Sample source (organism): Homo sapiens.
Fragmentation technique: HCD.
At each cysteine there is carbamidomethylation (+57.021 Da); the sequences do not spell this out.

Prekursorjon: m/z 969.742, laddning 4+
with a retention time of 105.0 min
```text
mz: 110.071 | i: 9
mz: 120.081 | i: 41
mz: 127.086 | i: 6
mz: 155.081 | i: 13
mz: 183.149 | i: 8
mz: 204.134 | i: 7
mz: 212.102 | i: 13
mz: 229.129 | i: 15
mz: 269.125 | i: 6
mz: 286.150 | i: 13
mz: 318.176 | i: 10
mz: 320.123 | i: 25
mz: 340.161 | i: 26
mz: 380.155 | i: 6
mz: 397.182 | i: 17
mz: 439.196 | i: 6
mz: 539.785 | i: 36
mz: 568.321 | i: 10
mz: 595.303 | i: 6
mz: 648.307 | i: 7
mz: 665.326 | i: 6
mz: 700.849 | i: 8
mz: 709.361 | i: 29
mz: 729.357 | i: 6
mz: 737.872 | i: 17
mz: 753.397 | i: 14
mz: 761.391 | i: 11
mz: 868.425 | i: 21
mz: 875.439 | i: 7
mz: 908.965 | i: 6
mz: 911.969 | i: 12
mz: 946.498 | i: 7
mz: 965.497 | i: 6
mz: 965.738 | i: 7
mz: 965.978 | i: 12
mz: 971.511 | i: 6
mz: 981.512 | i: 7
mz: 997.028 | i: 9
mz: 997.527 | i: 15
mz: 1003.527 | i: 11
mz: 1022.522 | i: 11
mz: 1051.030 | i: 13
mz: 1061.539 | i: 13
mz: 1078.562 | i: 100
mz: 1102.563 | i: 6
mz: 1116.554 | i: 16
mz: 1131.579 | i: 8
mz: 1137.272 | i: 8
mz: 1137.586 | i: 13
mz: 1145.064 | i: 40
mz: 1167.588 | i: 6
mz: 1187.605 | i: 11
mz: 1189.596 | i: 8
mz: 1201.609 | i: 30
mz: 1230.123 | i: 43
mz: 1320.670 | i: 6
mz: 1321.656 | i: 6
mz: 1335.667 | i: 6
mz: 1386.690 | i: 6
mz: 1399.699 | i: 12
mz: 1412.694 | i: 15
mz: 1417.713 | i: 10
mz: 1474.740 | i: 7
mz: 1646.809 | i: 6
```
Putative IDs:
1. GDFFPPERPQQLPHGLGGIGMGLGPGGQPIDANHLNKG: confident, 99%
Modified residues: none
Calculated monoisotopic mass: 3874.9326 Da
Taxon: Homo sapiens
Order not shown by the fragments: G1-F3, F4-L12, P13-H14, G15-L16, A32-N33, H34-L35, K37-G38
Peak annotations:
* 110.071 = imm(H)
* 120.081 = imm(F)
* 127.086 = internal GP-CO
* 155.081 = internal GP
* 204.134 = y2
* 212.102 = internal GPG
* 269.125 = internal GPGG
* 286.150 = internal ER
* 318.176 = y3
* 320.123 = b3
* 340.161 = internal PGGQ
* 539.785 = y10 2+
* 568.321 = y5
* 595.303 = y11-NH3 2+
* 648.307 = internal PIDANH
* 700.849 = y14-NH3 2+
* 709.361 = y14 2+
* 729.357 = y15-NH3 2+
* 737.872 = y15 2+
* 753.397 = y7
* 868.425 = y8
* 908.965 = b16 2+
* 965.978 = b18 2+
* 981.512 = y9
* 1022.522 = b19 2+
* 1051.030 = b20 2+
* 1061.539 = y10-NH3
* 1078.562 = y10
* 1116.554 = b21 2+
* 1145.064 = b22 2+
* 1189.596 = y11-NH3
* 1201.609 = b23 2+
* 1230.123 = b24 2+
* 1320.670 = y13
* 1335.667 = b27 2+
* 1399.699 = b28 2+
* 1412.694 = b12
* 1417.713 = y14
* 1474.740 = y15
* 1646.809 = b14